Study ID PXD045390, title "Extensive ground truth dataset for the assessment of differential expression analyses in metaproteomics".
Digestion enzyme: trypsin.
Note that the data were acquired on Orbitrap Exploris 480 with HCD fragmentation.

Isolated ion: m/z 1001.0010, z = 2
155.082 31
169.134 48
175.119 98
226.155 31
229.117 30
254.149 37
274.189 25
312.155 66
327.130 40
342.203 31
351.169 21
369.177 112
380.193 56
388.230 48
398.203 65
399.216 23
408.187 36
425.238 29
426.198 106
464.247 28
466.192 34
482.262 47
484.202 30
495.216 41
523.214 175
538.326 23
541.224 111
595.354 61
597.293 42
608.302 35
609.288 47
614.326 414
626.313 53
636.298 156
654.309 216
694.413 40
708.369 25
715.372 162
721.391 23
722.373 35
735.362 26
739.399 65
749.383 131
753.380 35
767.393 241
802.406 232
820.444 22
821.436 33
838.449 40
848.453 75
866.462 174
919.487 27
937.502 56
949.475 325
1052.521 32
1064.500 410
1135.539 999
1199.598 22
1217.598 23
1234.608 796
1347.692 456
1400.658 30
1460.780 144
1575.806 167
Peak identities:
ion	m/z
y1 +R	175.119
y2 +V	274.189
y3 +N	388.230
y5 +PE	614.326
y6 +T	715.372
y7 +S	802.406
y8 +F	949.475
y9 +D	1064.500
y10 +A	1135.539
y11 +V	1234.608
y12 +L	1347.692
y13 +L	1460.780
y14 +D	1575.806
b4	327.130
b5 +V	426.198
b6 +D	541.224
b7 +L	654.309
b8 +L	767.393
b9 +V	866.462
b10 +A	937.502
b11 +D	1052.521
b12 +F	1199.598
y11-NH3++	609.288
y13-NH3++	722.373
b5-H2O	408.187
b6-H2O	523.214
b7-H2O	636.298
b8-H2O	749.383
b9-H2O	848.453
b10-H2O	919.487
a5	398.203
a7	626.313
a8	739.399
int(GP)	155.082
int(DL)	229.117
int(GPV)	254.149
int(PVD)	312.155
int(DLL)	342.203
int(DGPV)	369.177
int(PVDL)	425.238
int(PVDLL)	538.326
First choice: GDGPVDLLVADFSTPENVR
Estimated probability: 99%
Alternatives: none close
Error: +1.2 ppm | Order taken from the database: G1-P4, P15-E16